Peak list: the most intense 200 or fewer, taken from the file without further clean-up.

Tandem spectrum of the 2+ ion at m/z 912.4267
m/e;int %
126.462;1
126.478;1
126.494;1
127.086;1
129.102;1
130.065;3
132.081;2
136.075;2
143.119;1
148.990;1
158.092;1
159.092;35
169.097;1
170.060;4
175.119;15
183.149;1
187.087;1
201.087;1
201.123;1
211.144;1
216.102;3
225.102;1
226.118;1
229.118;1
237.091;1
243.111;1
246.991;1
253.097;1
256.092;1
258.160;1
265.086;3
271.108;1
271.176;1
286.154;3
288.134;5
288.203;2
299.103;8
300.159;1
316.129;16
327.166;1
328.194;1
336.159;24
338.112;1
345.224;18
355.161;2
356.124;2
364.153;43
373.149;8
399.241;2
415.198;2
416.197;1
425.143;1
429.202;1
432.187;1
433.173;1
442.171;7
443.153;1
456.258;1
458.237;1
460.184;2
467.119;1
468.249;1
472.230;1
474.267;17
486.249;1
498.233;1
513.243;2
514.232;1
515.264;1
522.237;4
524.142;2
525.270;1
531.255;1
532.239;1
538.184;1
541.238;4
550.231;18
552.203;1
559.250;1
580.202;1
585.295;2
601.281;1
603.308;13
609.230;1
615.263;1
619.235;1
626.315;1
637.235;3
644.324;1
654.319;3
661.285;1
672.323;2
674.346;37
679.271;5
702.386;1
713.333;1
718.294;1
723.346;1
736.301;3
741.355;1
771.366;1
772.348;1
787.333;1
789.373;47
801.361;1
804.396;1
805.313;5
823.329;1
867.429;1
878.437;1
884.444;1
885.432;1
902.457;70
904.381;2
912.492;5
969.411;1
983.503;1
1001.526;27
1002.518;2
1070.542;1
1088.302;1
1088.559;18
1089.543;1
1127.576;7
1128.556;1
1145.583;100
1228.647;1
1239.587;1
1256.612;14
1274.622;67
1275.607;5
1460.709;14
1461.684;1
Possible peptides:
#1 C[Trioxidation]LVWEGSVLDAEEGIR - highly likely, 85%
Modified residues: trioxidation on C1
Calculated monoisotopic mass: 1822.8407 Da
Precursor error: -1.0 ppm
Explained intensity: 86%
Backbone bonds with an ion: 14 of 15
Ion assignments:
| m/z | ion |
|---|---|
| 158.09 | y1-NH3 |
| 159.09 | W immonium |
| 175.12 | y1 |
| 201.09 | internal AE |
| 201.12 | internal LD-CO |
| 229.12 | internal LD |
| 237.09 | a2 |
| 258.16 | internal VW-CO |
| 265.09 | b2 |
| 271.18 | y2-NH3 |
| 286.15 | internal VW |
| 288.13 | internal WE-CO |
| 288.20 | y2 |
| 316.13 | internal WE |
| 328.19 | y3-NH3 |
| 336.16 | a3 |
| 345.22 | y3 |
| 364.15 | b3 |
| 373.15 | internal WEG |
| 399.24 | internal LVW |
| 415.20 | internal VWE |
| 456.26 | y4-H2O |
| 460.18 | internal WEGS |
| 474.27 | y4 |
| 522.24 | a4 |
| 550.23 | b4 |
| 585.30 | y5-H2O |
| 603.31 | y5 |
| 674.35 | y6 |
| 679.27 | b5 |
| 718.29 | b6-H2O |
| 736.30 | b6 |
| 771.37 | y7-H2O |
| 772.35 | y7-NH3 |
| 789.37 | y7 |
| 805.31 | b7-H2O |
| 823.33 | b7 |
| 884.44 | y8-H2O |
| 885.43 | y8-NH3 |
| 902.46 | y8 |
| 904.38 | b8-H2O |
| 1001.53 | y9 |
| 1070.54 | y10-H2O |
| 1088.56 | y10 |
| 1127.58 | y11-H2O |
| 1128.56 | y11-NH3 |
| 1145.58 | y11 |
| 1256.61 | y12-H2O |
| 1274.62 | y12 |
| 1460.71 | y13 |

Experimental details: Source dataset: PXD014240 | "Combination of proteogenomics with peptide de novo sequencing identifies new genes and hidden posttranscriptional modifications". Organism of origin: Sordaria macrospora. Sample conditions: strain: R19027 (wild type); genotype: wild type; genome: PRJNA391581; material: mycelium; time: 7 days; medium: BMM liquid medium; method: trypsin digestion, pH 8. The proteins were cleaved with trypsin.